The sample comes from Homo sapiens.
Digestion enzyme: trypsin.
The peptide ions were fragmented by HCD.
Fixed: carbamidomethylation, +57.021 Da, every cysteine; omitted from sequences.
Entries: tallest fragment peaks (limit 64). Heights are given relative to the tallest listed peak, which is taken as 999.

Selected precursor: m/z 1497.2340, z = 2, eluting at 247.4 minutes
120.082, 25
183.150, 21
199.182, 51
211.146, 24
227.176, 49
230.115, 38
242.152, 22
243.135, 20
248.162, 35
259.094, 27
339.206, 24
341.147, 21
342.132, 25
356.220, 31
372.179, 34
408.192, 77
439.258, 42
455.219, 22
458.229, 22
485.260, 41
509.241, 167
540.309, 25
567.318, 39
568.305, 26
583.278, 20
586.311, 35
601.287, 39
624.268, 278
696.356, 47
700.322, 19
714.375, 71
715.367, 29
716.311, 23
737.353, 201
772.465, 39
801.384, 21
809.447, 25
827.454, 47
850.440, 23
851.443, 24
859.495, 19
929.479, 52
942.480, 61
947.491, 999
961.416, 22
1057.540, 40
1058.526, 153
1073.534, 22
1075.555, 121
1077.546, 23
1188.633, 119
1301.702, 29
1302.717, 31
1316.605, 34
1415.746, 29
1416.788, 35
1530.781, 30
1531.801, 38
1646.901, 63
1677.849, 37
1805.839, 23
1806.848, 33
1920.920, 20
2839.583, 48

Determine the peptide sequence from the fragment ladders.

For the precursor at m/z 1497.2340 in charge state 2+, the neutral mass is 2992.453 Da.

The y ions, taken from the C-terminus, build up from water plus a proton (19.018):
y2 248.162: +229.144 = a gap consistent with K + T
y3 408.192: +160.030 = C(+57.02)
y4 509.241: +101.049 = T
y5 624.268: +115.027 = D
y6 737.353: +113.085 = L/I
y7 850.440: +113.087 = L/I
y8 947.491: +97.051 = P
y9 1075.555: +128.064 = Q
y10 1188.633: +113.078 = L/I
y11 1301.702: +113.069 = L/I
y12 1415.746: +114.044 = N
y13 1530.781: +115.035 = D
y14 1677.849: +147.068 = F
y16 1920.920: +243.071 = a gap consistent with D + Q, or E + N
Interval from the last y ion to the full peptide (MH+): 1072.54 = a gap that this step does not resolve

b ions read from the N-terminal end; the starting point is a proton (1.007):
b2 227.176: +226.169 = perhaps L/I + L/I
b3 356.220: +129.044 = E
b4 485.260: +129.040 = E
b5 586.311: +101.051 = T
b6 714.375: +128.064 = Q
b7 827.454: +113.079 = L/I
b8 942.480: +115.026 = D
b9 1073.534: +131.054 = M
b11 1316.605: +243.071 = a gap consistent with D + Q, or E + N
b ion 1805.839: +489.234 = a gap that this step does not resolve

Combined: [226.169 Da]EETQLDM[243.071 Da]FDNLLQPLLDTC[229.144 Da]. These steps give only the mass of each gap. Mass does not tell L from I, so L stands for either.

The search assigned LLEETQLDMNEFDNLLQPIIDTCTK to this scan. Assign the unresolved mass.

226.169 Da is LL, whose residues add up to 226.168.
243.071 Da is NE, whose residues add up to 243.086.
229.144 Da is TK, whose residues add up to 229.143.
Its calculated mass is 2992.441 Da, and the precursor gives 2992.453.

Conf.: secure
Explained peaks: 248.162 y2+ +TK, 408.192 y3+ +C, 509.241 y4+ +T, 624.268 y5+ +D, 737.353 y6+ +I, 850.440 y7+ +I, 947.491 y8+ +P, 1075.555 y9+ +Q, 1188.633 y10+ +L, 1301.702 y11+ +L, 1415.746 y12+ +N, 1530.781 y13+ +D, 1677.849 y14+ +F, 1920.920 y16+ +NE, 227.176 b2+ +LL, 356.220 b3+ +E, 485.260 b4+ +E, 586.311 b5+ +T, 714.375 b6+ +Q, 827.454 b7+ +L, 942.480 b8+ +D, 1073.534 b9+ +M, 1316.605 b11+ +NE, 1805.839 b15+, 929.479 y8-H2O+, 1057.540 y9-H2O+, 1058.526 y9-NH3+, 568.305 b5-H2O+, 696.356 b6-H2O+, 809.447 b7-H2O+, 199.182 a2+, 183.150 internal PI-CO, 211.146 internal PI, 230.115 internal TQ, 242.152 internal QL, 243.135 internal LE, 259.094 internal EE, 339.206 internal LQP, 372.179 internal LEE, 439.258 internal PIID, 458.229 internal TQLD, 540.309 internal PIIDT, 120.082 Imm-F, 851.443 y7+ isotope, 1302.717 y11+ isotope, 1806.848 b15+ isotope